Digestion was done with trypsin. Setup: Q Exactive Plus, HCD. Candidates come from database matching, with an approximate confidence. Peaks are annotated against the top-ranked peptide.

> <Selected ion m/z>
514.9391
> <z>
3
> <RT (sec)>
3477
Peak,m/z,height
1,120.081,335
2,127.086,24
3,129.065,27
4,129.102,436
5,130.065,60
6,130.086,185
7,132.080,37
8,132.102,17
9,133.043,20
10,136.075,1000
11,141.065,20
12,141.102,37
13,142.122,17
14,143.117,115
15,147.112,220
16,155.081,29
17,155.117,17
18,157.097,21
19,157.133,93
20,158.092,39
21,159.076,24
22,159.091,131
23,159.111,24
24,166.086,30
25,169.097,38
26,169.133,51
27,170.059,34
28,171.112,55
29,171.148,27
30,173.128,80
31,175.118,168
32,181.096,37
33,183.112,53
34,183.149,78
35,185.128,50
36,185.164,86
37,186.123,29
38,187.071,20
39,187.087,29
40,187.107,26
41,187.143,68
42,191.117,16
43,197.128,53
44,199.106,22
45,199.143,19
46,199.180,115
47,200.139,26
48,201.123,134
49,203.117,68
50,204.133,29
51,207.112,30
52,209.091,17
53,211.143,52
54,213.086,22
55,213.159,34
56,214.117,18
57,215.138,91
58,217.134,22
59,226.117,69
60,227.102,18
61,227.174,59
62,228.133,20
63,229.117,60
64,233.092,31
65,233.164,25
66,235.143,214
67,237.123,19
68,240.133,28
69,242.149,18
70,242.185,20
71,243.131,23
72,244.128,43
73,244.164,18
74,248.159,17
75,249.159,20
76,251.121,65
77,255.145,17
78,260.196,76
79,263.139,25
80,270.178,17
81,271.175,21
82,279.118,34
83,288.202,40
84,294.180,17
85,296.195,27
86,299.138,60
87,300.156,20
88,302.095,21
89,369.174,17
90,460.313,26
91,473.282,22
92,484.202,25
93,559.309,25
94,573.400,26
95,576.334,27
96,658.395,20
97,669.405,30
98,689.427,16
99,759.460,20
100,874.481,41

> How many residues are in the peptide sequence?
Residues: 13.

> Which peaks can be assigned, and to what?
y(1)	147.11
y(2)	260.20
y(3)^2	187.14
y(4)	460.31
y(5)	573.40
y(7)	759.46
y(8)	874.48
y(10)^2	559.31
b(2)	263.14
y(1)-18	129.10
y(1)-17	130.09
y(2)-18	242.19
a(2)	235.14
int ADL	300.16
int DAD	302.10
Imm-Y	136.08

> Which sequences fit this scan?
VYYDKDADLSLIK
Reliability: very strong, 99%

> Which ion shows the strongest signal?
m/z 136.075 is assigned as Imm-Y, that is, the immonium ion of tyrosine.